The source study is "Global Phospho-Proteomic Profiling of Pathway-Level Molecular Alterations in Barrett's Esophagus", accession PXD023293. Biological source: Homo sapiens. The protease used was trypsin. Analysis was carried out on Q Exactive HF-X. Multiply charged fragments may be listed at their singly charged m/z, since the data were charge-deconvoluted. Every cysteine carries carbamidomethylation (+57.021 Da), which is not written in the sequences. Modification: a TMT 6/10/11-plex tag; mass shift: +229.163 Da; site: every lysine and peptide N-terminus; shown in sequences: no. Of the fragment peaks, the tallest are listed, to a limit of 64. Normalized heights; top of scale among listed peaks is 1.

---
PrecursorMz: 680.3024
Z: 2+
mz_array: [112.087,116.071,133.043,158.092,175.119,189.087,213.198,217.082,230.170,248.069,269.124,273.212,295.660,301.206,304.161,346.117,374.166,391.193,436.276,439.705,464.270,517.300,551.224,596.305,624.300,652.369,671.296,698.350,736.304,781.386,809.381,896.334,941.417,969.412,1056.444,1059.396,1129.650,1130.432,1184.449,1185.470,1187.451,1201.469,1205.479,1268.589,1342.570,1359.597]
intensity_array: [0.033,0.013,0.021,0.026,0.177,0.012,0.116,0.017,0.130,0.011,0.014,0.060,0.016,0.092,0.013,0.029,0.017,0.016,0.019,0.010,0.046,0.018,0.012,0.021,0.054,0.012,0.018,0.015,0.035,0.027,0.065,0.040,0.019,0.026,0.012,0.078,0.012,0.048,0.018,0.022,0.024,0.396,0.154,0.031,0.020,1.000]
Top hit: AYCGQCSER (prob. 99%)
Error: -0.6 ppm
Matched intensity: 68%
Protein: Protein kinase C zeta type (PRKCZ, Q05513)
Protein positions: 142-150
Species: Homo sapiens
Measured neutral mass: 1358.590 Da
What each peak is: 175.119 (y1); 304.161 (y2); 391.193 (y3); 551.224 (y4); 736.304 (y6); 896.334 (y7); 1059.396 (y8); 301.206 (b1); 464.270 (b2); 624.300 (b3); 809.381 (b5); 969.412 (b6); 1056.444 (b7); 158.092 (y1-NH3); 374.166 (y3-NH3); 273.212 (a1); 436.276 (a2); 596.305 (a3); 781.386 (a5); 941.417 (a6); 671.296 (p-H2O++); 1359.597 (p); 346.117 (CGQ internal); 112.087 (imm R-NH3); 133.043 (imm C(cam)); 230.170 (tag ion)